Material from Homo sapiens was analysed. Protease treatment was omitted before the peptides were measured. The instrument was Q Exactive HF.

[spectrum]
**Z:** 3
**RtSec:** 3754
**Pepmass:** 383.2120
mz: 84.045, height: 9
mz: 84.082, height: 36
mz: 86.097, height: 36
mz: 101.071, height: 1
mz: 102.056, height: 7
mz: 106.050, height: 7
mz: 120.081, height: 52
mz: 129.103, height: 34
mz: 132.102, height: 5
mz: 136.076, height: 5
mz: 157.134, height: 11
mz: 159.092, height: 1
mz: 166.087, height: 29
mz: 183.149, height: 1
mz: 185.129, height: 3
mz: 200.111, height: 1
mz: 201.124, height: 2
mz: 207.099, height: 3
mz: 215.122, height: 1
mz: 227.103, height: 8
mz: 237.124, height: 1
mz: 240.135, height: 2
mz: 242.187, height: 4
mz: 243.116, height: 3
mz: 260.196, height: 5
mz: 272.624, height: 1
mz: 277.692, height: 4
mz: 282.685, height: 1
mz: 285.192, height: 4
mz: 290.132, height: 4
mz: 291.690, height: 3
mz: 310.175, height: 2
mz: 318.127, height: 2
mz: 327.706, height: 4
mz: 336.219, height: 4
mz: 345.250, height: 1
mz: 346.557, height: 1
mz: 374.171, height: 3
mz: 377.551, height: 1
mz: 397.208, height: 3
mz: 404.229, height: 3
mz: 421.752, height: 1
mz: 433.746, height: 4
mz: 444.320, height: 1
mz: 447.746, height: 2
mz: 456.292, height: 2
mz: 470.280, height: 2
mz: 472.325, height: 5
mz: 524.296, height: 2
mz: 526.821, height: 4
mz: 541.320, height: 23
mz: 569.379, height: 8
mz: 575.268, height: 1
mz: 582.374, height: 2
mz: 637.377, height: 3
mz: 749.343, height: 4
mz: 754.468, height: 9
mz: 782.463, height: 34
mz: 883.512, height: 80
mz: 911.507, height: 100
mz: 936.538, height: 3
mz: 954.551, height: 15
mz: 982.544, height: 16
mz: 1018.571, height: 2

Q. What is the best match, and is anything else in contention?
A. RLRDLQEAF
Confidence: near certain, 99%
Could also be: none

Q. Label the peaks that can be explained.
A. 911.507 is b7, 883.512 is a7, 120.081 is immonium F, 86.097 is immonium L/I, 782.463 is b6, 166.087 is y1, 541.320 is b4, 982.544 is b8, 954.551 is a8, 84.045 is immonium E-H2O, 754.468 is a6, 102.056 is immonium E, 327.706 is b5 2+, 637.377 is b5-NH3, 524.296 is b4-NH3, 447.746 is b7-NH3 2+, 237.124 is y2, 101.071 is immonium Q

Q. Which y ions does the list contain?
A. y1 and y2.